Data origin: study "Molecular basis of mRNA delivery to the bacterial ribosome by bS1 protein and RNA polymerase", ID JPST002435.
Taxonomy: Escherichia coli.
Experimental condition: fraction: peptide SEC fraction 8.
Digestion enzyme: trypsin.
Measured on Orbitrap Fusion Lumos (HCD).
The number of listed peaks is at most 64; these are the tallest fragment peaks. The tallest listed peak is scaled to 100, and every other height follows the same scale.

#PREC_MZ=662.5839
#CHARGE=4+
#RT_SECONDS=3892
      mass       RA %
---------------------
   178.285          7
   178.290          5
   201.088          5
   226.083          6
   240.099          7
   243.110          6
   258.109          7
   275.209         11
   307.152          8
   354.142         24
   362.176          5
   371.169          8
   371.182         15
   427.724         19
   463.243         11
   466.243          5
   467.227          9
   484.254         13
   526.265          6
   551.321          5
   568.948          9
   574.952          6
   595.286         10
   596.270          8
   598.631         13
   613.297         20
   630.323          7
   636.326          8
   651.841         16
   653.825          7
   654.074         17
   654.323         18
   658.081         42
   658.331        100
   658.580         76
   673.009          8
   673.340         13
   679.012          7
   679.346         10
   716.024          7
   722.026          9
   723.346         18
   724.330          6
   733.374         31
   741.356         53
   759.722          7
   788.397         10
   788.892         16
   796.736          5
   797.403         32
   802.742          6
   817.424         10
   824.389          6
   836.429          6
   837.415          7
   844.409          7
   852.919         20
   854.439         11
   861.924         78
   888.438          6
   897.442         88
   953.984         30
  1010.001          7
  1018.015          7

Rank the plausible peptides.
  QNQLEQLAEQYDELKHEFEKK (prob. 99%)

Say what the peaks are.
int. AE (201.088), b2-NH3 (226.083), int. EQ-H2O (240.099), b2 (243.110), int. EQ (258.109), y2 (275.209), b3-NH3 (354.142), b3 (371.169), b4-H2O (466.243), b4-NH3 (467.227), b4 (484.254), y4 (551.321), y13+++ (574.952), b5-H2O (595.286), b5-NH3 (596.270), y14+++ (598.631), b5 (613.297), y15+++ (636.326), y10++ (651.841), precursor-H2O++++ (658.081), precursor-NH3++++ (658.331), precursor-NH3++++ isotope (658.580), y16+++ (679.012), y16+++ isotope (679.346), y17+++ (722.026), b6-H2O (723.346), b6-NH3 (724.330), y11++ (733.374), b6 (741.356), y18+++ (759.722), y12-H2O++ (788.397), y12-NH3++ (788.892), y12++ (797.403), y6 (817.424), b7-H2O (836.429), b7-NH3 (837.415), y13-H2O++ (852.919), b7 (854.439), y13++ (861.924), y14-H2O++ (888.438), y14++ (897.442), y15++ (953.984), y16++ (1018.015)

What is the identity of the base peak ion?
m/z 658.331 is due to precursor-NH3++++, that is, the whole peptide after loss of ammonia.

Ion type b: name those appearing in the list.
b2, b3, b4, b5, b6 and b7.